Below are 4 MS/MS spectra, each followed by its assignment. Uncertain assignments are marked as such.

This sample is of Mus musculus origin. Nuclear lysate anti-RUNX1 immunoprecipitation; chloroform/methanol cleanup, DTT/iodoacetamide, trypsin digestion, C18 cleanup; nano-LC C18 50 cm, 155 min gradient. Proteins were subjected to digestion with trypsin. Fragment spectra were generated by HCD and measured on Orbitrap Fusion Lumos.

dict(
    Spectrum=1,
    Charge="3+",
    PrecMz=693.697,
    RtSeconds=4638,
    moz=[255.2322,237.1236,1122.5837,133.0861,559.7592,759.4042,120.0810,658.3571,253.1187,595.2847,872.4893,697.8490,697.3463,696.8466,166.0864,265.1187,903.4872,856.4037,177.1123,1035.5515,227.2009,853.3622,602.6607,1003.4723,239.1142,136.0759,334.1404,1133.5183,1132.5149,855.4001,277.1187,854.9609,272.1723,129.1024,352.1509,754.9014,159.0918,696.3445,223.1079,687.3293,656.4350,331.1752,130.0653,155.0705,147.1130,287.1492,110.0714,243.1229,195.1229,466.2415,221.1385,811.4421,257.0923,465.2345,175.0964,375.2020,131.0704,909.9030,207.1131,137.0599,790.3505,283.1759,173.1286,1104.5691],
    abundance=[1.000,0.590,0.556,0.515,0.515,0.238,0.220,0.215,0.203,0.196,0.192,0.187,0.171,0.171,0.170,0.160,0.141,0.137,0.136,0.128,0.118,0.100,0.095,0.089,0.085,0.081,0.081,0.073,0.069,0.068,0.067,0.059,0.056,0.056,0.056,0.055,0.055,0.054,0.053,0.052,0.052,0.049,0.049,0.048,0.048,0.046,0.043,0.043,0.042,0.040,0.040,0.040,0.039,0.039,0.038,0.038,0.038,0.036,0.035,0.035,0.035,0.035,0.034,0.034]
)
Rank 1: WSPSLDGPNPEKDPSVLIK
Match probability: 0.90
Species: Mus musculus; Precursor neutral mass: 2078.069 Da
Assignments:
m/z 129.1024: y1-H2O
m/z 147.1130: y1
m/z 159.0918: imm W
m/z 602.6607: y17+++
m/z 656.4350: y6
m/z 754.9014: y14++
m/z 811.4421: y15++
m/z 854.9609: y16++
m/z 903.4872: y17++

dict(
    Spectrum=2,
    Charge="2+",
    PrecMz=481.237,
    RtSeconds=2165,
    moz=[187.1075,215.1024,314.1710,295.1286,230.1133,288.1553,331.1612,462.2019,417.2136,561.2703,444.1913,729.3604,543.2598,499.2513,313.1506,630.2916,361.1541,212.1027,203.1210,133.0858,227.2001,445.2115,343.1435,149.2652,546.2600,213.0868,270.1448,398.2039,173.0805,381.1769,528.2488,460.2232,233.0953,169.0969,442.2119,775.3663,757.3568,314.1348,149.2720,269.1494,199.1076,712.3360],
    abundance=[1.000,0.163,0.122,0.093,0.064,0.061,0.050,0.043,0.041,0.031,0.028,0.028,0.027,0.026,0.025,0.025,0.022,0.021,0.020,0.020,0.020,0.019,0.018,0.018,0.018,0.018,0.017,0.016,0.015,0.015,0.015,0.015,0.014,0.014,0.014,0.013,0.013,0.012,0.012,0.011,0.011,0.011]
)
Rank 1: DVVMTQTPA
Match probability: 0.99
Precursor neutral mass: 960.459 Da
Assignments:
m/z 169.0969: y2-H2O
m/z 187.1075: y2
m/z 199.1076: int(TP)
m/z 212.1027: int(TQ-H2O)
m/z 215.1024: b2
m/z 230.1133: int(TQ)
m/z 233.0953: int(MT)
m/z 270.1448: y3-H2O
m/z 288.1553: y3
m/z 313.1506: int(TQT-H2O)
m/z 314.1710: b3
m/z 331.1612: int(TQT)
m/z 343.1435: int(MTQ-H2O)
m/z 361.1541: int(MTQ)
m/z 398.2039: y4-H2O
m/z 417.2136: a4
m/z 445.2115: b4
m/z 460.2232: int(VMTQ)
m/z 462.2019: int(MTQT)
m/z 499.2513: y5-H2O
m/z 528.2488: b5-H2O
m/z 546.2600: b5
m/z 630.2916: y6-H2O
m/z 729.3604: y7-H2O
m/z 757.3568: b7-H2O
m/z 775.3663: b7

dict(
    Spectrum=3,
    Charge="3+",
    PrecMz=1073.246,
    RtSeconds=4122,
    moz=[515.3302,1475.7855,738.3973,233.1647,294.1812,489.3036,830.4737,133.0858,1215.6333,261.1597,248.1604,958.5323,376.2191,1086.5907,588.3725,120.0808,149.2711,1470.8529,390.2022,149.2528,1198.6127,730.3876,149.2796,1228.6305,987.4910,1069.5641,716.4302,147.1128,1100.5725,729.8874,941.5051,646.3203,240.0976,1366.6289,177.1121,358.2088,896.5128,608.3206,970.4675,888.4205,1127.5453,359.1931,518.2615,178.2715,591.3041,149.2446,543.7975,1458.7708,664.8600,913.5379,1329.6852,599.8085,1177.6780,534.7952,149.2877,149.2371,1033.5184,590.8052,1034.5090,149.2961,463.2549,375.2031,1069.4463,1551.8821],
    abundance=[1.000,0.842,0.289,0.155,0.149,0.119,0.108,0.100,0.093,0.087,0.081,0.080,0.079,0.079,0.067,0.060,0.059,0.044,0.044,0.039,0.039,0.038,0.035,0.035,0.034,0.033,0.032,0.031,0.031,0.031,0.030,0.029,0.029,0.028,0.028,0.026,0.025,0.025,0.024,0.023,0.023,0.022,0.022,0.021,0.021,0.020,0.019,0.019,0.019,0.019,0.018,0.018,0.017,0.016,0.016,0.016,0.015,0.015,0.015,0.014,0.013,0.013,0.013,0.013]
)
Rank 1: FLEQQNQVLETKWELLQQLDLNNSKR with an M+3 precursor
Match probability: 0.90
Species: Mus musculus; Precursor neutral mass: 3216.716 Da (M+3 peak)
Assignments:
m/z 120.0808: imm F
m/z 233.1647: a2
m/z 261.1597: b2
m/z 390.2022: b3
m/z 518.2615: b4
m/z 599.8085: y10-NH3++
m/z 608.3206: y10++
m/z 646.3203: b5
m/z 664.8600: y11++
m/z 729.8874: b12++
m/z 730.3876: b12++ M+1
m/z 888.4205: b7
m/z 970.4675: b8-NH3
m/z 987.4910: b8
m/z 1069.5641: y9-H2O
m/z 1100.5725: b9
m/z 1198.6127: y10-NH3
m/z 1215.6333: y10
m/z 1458.7708: b12

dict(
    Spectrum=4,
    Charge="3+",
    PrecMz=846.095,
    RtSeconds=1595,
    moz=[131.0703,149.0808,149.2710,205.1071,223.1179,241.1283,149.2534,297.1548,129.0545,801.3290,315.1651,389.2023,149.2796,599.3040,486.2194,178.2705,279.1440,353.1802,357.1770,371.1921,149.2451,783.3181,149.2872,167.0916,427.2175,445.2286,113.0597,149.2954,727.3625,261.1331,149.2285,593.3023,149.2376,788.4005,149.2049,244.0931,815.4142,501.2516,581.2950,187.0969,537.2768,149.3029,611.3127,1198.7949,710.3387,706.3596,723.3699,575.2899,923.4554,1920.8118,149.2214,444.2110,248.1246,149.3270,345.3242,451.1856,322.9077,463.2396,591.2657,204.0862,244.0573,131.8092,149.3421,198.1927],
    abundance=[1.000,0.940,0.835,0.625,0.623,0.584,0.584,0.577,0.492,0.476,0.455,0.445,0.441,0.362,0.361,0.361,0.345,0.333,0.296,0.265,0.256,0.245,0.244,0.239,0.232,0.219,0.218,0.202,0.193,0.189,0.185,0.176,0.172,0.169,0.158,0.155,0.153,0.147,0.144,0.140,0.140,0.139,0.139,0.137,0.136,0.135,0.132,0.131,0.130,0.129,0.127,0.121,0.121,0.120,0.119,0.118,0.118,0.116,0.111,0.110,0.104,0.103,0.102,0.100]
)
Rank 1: APQAAGKIHTDFEKGFIMAEVM(+15.99)K with an M+1 precursor
Match probability: 0.35
Precursor neutral mass: 2535.263 Da (M+1 peak)
Assignments:
m/z 279.1440: b3-H2O
m/z 297.1548: b3
m/z 537.2768: b11-NH3++
m/z 575.2899: y5-H2O
m/z 593.3023: y5
m/z 723.3699: y12++